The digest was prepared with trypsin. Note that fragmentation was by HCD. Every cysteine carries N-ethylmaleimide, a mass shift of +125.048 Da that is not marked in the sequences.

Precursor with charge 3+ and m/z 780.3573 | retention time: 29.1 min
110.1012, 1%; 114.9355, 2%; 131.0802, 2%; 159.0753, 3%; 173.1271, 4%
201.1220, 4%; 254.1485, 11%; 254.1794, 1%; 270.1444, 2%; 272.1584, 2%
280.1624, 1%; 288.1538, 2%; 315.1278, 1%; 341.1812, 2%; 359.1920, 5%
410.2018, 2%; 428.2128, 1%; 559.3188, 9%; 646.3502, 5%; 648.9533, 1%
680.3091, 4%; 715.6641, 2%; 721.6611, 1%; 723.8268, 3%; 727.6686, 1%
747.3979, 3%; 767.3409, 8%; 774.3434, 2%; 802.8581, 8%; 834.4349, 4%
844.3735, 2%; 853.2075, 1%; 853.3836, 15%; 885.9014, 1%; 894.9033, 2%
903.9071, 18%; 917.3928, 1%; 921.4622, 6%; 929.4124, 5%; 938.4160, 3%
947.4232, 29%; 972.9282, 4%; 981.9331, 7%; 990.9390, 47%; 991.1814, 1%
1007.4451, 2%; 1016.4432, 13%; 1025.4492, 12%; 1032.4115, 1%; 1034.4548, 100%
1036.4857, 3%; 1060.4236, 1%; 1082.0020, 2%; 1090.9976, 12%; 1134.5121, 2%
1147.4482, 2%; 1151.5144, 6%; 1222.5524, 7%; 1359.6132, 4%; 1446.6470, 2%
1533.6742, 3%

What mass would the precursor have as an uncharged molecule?
(m/z − 1.00728) × 3 = 2338.050 Da.

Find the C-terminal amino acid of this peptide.
Residue: arginine (R).

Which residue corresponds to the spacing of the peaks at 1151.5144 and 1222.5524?
Observed 71.0380, residue mass 71.0371, matched to alanine (A).

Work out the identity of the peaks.
559.3188 (y5) | 280.1624 (y5(2+)) | 646.3502 (y6) | 747.3979 (y7) | 834.4349 (y8) | 921.4622 (y9) | 1036.4857 (y10) | 1151.5144 (y11) | 1222.5524 (y12) | 1359.6132 (y13) | 680.3091 (y13(2+)) | 1446.6470 (y14) | 723.8268 (y14(2+)) | 1533.6742 (y15) | 767.3409 (y15(2+)) | 802.8581 (y16(2+)) | 853.3836 (y17(2+)) | 903.9071 (y18(2+)) | 947.4232 (y19(2+)) | 990.9390 (y20(2+)) | 1034.4548 (y21(2+)) | 1090.9976 (y22(2+)) | 727.6686 (y22(3+)) | 1134.5121 (y23(2+)) | 159.0753 (b2) | 272.1584 (b3) | 359.1920 (b4) | 844.3735 (y17-H2O(2+)) | 894.9033 (y18-H2O(2+)) | 938.4160 (y19-H2O(2+)) | 981.9331 (y20-H2O(2+)) | 1025.4492 (y21-H2O(2+)) | 254.1485 (b3-H2O) | 341.1812 (b4-H2O) | 428.2128 (b5-H2O) | 131.0802 (a2) | 173.1271 (SI-CO internal) | 201.1220 (SI internal) | 270.1444 (SIS-H2O internal) | 288.1538 (SIS internal)

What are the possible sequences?
#1 ASISSSTTASSHADDSSTSPSLSR: confident, 99%